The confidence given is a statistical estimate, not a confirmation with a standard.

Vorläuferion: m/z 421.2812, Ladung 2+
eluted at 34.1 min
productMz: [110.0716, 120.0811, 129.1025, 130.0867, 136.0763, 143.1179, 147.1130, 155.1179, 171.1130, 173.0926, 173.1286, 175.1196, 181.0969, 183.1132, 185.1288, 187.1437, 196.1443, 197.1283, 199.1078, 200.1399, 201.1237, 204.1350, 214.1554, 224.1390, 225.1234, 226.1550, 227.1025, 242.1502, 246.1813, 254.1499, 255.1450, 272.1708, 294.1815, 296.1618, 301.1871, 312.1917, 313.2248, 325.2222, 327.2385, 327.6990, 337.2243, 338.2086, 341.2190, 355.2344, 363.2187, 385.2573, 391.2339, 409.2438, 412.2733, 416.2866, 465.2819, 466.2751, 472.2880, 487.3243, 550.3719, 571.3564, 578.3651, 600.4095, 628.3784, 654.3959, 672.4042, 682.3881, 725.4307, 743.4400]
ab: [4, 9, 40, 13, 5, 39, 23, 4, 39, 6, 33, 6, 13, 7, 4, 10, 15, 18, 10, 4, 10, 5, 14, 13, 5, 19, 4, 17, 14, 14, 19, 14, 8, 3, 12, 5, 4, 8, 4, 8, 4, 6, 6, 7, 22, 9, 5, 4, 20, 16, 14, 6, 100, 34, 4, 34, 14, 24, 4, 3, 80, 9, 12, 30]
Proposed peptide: QLIAGLVK - very strong
Modifications: none | Chemical formula: C39H72N10O10 | Calculated monoisotopic mass: 840.5433 Da | Backbone bonds with an ion: 5 of 7 | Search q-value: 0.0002 | Neutral mass: 840.548 Da | Stretches of unproven order: Q1-L2, G5-L6
Ions assigned: y1-H2O = 129.10 | y1-NH3 = 130.09 | y1 = 147.11 | a2 = 214.16 | b2-H2O = 224.14 | b2-NH3 = 225.12 | b2 = 242.15 | y2 = 246.18 | a3 = 327.24 | b3-H2O = 337.22 | b3-NH3 = 338.21 | int. AGLV = 341.22 | b3 = 355.23 | b4-NH3 = 409.24 | prec-H2O²⁺ = 412.27 | y4 = 416.29 | b5-H2O = 465.28 | y5 = 487.32 | b6-H2O = 578.37 | y6 = 600.41
Another precursor seems to contribute: VATVSLPR [z=2] - b2 = 171.11 | y1 = 175.12 | y2 = 272.17 | y3 = 385.26 | y4 = 472.29 | y5 = 571.36 | y6 = 672.40 | y7 = 743.44

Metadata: Peptides were produced with trypsin as the protease. Instrument: Q Exactive (fragmentation by HCD).